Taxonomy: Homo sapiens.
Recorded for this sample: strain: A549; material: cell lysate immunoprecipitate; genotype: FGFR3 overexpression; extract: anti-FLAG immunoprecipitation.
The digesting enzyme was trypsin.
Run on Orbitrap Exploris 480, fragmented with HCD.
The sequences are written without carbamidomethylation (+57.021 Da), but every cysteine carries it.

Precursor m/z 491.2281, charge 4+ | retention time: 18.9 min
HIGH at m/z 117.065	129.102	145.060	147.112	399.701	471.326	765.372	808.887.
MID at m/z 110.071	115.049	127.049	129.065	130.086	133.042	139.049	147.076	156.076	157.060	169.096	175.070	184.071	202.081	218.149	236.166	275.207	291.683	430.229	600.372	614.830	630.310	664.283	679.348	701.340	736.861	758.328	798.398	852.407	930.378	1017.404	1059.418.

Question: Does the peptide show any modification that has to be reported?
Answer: No modification to report.

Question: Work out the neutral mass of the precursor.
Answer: Mass (neutral) 1960.883 Da, computed as (m/z − 1.00728) × 4.

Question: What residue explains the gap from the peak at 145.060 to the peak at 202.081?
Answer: The gap equals 57.021 and corresponds to glycine (G), which has a residue mass of 57.021.

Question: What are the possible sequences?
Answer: GSGGSSGDELREDDEPVKK
Assignment confidence: high

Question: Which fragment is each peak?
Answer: [(115.049, "internal GG"), (117.065, "a2+"), (127.049, "b2-H2O+"), (129.102, "y1-H2O+"), (130.086, "y1-NH3+"), (145.060, "b2+"), (147.076, "internal SS-CO"), (147.112, "y1+"), (157.060, "internal SS-H2O"), (175.070, "internal SS"), (184.071, "b3-H2O+"), (202.081, "b3+"), (236.166, "y4++"), (275.207, "y2+"), (291.683, "y5-H2O++"), (471.326, "y4+"), (600.372, "y5+"), (614.830, "y10++"), (679.348, "y11++"), (736.861, "y12++"), (765.372, "y13++"), (808.887, "y14++"), (852.407, "y15++")]
Looks chimeric with: IAPAEAPDAK [z=2] - y2+ 218.149, y4+ 430.229, y6+ 630.310, y7+ 701.340, y8+ 798.398